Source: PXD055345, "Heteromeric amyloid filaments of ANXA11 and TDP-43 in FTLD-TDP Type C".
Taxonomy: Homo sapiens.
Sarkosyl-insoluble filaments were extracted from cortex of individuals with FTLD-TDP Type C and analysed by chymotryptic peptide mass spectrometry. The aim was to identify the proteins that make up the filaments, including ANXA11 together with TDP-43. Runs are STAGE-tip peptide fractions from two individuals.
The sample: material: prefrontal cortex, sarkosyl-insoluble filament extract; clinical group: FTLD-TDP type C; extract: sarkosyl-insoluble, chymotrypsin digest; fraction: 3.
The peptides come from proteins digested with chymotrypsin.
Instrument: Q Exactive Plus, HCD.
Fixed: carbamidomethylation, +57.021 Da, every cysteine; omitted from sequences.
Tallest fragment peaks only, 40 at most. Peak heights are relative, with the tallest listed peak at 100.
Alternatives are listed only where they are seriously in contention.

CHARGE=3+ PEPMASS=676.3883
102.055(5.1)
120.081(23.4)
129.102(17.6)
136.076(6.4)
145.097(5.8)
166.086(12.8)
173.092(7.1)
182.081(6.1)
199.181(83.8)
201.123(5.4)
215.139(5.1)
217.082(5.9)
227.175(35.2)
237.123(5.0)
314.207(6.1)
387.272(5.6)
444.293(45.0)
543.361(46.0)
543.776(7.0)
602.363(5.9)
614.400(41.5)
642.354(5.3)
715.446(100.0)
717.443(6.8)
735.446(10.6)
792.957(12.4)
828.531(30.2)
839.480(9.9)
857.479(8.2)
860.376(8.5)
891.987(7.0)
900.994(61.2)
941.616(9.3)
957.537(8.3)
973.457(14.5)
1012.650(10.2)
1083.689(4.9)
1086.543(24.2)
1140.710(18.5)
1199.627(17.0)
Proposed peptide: LLSEDGSGKGAALITAVGVRL (prob. 0.99)
Mods: none
Calculated monoisotopic mass: 2026.1423 Da
Precursor error: +0.4 ppm
Share of listed intensity explained: 84%
Bond coverage: 15 of 20
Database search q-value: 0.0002
Order not shown by the fragments: G6-K9, V19-L21
Peak assignments: 387.272 is y3, 444.293 is y4, 543.361 is y5, 614.400 is y6, 715.446 is y7, 828.531 is y8, 941.616 is y9, 1012.650 is y10, 1083.689 is y11, 1140.710 is y12, 735.446 is y16 2+, 792.957 is y17 2+, 857.479 is y18 2+, 900.994 is y19 2+, 957.537 is y20 2+, 227.175 is b2, 314.207 is b3, 1086.543 is b12, 543.776 is b12 2+, 1199.627 is b13, 891.987 is y19-H2O 2+, 199.181 is a2, 145.097 is int. TA-CO, 173.092 is int. TA, 201.123 is int. LS, 215.139 is int. IT, 217.082 is int. SE, 102.055 is imm E